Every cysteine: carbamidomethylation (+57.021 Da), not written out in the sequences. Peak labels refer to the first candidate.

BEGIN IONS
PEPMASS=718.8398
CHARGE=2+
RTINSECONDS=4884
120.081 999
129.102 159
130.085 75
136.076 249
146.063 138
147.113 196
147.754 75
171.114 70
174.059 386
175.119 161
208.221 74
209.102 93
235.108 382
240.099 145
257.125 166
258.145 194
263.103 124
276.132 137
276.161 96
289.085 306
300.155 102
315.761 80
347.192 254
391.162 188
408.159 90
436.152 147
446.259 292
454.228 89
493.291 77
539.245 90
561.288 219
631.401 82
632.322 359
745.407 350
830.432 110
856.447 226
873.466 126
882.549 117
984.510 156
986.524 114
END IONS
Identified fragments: y1 +K (147.113), y3 +AE (347.192), y4 +V (446.259), y5 +D (561.288), y6 +A (632.322), y7 +L (745.407), y8 +Q (873.466), b1 +(ac)-M (174.059), b2 +D (289.085), b3 +F (436.152), y1-H2O (129.102), y1-NH3 (130.085), y2-H2O (258.145), y8-NH3 (856.447), y9-NH3 (984.510), a1 (146.063), a3 (408.159), int(VA) (171.114), int(DF-CO) (235.108), int(QQ) (257.125), int(DF) (263.103), int(FQ) (276.132), int(LAD) (300.155), int(DFQ) (391.162), immonium F (120.081)
Proposed peptide: (ac)-MDFQQLADVAEK
How sure: very strong
Modified residues: acetylation on the N-terminus | Chemical formula: C62H97N15O22S | Share of listed intensity explained: 78%

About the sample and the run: The sample was taken from Homo sapiens. Experimental condition: material: subcutaneous abdominal adipose tissue; clinical group: morbid obesity; time: baseline (at surgery). Enzyme used for proteolysis: trypsin. The spectra come from Q Exactive HF, and fragmentation was by HCD.